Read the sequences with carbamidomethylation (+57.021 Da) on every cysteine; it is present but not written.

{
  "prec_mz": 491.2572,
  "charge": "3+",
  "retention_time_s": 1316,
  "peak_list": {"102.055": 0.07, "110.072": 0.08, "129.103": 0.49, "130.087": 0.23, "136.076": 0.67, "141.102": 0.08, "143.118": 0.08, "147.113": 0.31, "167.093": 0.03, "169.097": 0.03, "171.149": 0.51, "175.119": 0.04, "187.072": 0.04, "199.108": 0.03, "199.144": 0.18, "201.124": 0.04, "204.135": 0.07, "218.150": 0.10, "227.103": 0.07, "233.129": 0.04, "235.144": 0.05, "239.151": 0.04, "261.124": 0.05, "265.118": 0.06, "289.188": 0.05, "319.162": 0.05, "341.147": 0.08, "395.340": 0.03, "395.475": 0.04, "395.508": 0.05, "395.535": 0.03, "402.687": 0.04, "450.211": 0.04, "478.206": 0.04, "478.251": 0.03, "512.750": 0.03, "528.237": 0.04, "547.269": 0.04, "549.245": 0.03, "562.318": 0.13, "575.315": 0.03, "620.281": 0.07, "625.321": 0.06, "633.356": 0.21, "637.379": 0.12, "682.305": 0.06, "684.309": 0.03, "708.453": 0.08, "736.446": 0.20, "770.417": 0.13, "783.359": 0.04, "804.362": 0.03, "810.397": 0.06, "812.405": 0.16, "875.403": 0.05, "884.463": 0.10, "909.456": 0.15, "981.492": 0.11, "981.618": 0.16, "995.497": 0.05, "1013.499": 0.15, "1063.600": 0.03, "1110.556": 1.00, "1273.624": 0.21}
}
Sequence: VVYPENHAATTAAK, very strong
Formula: C65H102N18O21
Error: +2.1 ppm
Bonds covered: 11 of 13
Order not shown by the fragments: none
Explained peaks:
147.113	y1 +K
218.150	y2 +A
289.188	y3 +A
562.318	y6 +ATT
633.356	y7 +A
770.417	y8 +H
884.463	y9 +N
1013.499	y10 +E
1110.556	y11 +P
1273.624	y12 +Y
199.144	b2 +VV
981.492	b9
129.103	y1-H2O
130.087	y1-NH3
201.124	y2-NH3
995.497	y10-H2O
547.269	y11-NH3++
171.149	a2
199.108	int. PE-CO
227.103	int. PE
233.129	int. YP-CO
261.124	int. YP
341.147	int. PEN
478.206	int. PENH
549.245	int. PENHA
620.281	int. PENHAA
102.055	Imm-E
110.072	Imm-H
136.076	Imm-Y

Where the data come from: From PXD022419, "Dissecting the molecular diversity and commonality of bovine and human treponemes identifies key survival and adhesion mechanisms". The proteins underwent trypsin digestion. Analysis was carried out on Q Exactive.